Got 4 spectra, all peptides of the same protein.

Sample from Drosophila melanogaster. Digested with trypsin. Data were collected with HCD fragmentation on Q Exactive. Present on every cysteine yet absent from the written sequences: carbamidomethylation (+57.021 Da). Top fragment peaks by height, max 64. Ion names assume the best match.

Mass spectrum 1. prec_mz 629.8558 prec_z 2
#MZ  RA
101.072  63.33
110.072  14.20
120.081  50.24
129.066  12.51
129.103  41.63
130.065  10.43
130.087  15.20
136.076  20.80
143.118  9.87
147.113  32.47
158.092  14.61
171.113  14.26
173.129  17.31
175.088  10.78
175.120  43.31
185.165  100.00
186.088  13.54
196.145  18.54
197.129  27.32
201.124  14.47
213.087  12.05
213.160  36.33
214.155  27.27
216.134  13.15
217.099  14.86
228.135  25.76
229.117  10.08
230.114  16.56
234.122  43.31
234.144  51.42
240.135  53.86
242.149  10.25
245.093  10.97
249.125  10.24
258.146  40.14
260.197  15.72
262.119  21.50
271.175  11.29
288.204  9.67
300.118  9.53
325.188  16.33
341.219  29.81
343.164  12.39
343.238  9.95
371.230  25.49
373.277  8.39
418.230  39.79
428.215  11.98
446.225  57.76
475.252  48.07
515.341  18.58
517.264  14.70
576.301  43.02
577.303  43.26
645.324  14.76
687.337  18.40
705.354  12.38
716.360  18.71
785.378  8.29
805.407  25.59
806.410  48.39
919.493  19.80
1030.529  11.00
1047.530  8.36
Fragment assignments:
147.113: y1 +K
234.144: y2 +S
418.230: y4 +PS
475.252: y5 +G
576.301: y6 +T
805.407: y8 +TQ
213.160: b2 +LV
341.219: b3 +Q
129.103: y1-H2O
130.087: y1-NH3
216.134: y2-H2O
687.337: y7-NH3
185.165: a2
343.164: internal-TGPS
101.072: immonium Q
Candidate peptides:
1) LVQITQTGPSSK | 99%

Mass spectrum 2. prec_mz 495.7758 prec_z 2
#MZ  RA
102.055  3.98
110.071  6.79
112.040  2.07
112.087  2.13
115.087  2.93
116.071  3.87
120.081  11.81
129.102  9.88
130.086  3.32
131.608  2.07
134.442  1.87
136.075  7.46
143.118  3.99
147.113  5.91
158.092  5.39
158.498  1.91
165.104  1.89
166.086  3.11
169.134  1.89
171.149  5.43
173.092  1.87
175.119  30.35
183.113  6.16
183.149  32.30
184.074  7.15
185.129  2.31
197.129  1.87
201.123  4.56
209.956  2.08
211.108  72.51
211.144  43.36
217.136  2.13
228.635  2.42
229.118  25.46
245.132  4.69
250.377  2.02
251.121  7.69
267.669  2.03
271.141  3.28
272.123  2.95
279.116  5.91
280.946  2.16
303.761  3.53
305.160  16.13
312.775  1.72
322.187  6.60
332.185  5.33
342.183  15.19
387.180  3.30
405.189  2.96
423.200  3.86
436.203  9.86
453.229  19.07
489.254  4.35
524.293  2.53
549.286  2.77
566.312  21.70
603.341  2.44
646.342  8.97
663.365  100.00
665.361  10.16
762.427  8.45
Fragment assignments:
175.119: y1 +R
322.187: y2 +F
453.229: y3 +M
566.312: y4 +L
663.365: y5 +P
332.185: y5²⁺
762.427: y6 +V
229.118: b2 +[+42.0106]-SV
158.092: y1-NH3
305.160: y2-NH3
436.203: y3-NH3
549.286: y4-NH3
646.342: y5-NH3
211.108: b2-H2O
102.055: a1
201.123: a2
169.134: internal-VP-CO
183.149: internal-PL-CO
197.129: internal-VP
211.144: internal-PL
217.136: internal-LM-CO
245.132: internal-LM
251.121: internal-MF-CO
279.116: internal-MF
342.183: internal-PLM
489.254: internal-PLMF
112.087: immonium R-NH3
120.081: immonium F
Candidate peptides:
1) [+42.0106]-SVVPLMFR | 99%

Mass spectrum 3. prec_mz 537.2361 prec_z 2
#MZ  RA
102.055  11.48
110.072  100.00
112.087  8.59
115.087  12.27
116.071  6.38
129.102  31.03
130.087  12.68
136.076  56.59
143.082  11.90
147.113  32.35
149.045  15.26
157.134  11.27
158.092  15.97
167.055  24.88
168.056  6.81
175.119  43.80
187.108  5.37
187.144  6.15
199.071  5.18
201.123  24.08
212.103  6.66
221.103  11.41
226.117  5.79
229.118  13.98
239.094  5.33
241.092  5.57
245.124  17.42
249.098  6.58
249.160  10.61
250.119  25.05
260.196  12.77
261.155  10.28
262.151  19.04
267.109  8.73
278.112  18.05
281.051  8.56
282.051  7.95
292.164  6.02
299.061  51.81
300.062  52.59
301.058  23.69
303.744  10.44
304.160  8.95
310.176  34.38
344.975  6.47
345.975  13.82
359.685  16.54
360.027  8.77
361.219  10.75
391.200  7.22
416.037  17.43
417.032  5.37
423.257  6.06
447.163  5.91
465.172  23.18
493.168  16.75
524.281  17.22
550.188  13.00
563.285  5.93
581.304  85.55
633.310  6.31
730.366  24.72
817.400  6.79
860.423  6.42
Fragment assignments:
175.119: y1 +R
262.151: y2 +S
361.219: y3 +V
524.281: y4 +Y
581.304: y5 +G
359.685: y6²⁺ +H
493.168: b4
550.188: b5 +G
158.092: y1-NH3
245.124: y2-NH3
199.071: a2
465.172: a4
102.055: immonium E
110.072: immonium H
112.087: immonium R-NH3
136.076: immonium Y
Candidate peptides:
1) [-17.0265]-QDEHGYVSR | 99%

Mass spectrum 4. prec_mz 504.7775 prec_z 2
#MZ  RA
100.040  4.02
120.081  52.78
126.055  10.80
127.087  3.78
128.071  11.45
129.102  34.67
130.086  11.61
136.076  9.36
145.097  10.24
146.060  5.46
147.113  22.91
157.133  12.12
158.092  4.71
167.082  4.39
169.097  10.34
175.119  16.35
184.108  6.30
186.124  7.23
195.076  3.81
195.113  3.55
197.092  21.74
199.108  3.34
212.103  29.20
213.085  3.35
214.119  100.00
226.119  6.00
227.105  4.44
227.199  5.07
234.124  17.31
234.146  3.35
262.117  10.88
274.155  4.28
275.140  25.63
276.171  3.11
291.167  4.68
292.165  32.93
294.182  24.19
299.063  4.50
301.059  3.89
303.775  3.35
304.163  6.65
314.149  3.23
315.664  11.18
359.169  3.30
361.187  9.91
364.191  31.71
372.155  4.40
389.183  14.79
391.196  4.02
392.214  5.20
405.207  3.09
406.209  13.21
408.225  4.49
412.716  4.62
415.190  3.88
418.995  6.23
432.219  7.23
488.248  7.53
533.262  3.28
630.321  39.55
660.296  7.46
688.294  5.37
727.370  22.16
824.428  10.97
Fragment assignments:
175.119: y1 +R
304.163: y2 +E
405.207: y3 +T
533.262: y4 +Q
630.321: y5 +P
315.664: y5²⁺
727.370: y6 +P
364.191: y6²⁺
824.428: y7 +P
412.716: y7²⁺
158.092: y1-NH3
157.133: a2
292.165: internal-PPP
Candidate peptides:
1) ALPPPQTER | 99%

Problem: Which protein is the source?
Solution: Protein lethal(2)essential for life (l(2)efl, P82147).

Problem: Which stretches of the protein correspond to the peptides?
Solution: SVVPLMFR (2-9), QDEHGYVSR (112-120), ALPPPQTER (155-163), LVQITQTGPSSK (164-175).

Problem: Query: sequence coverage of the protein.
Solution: 38 out of 187 residues (20%).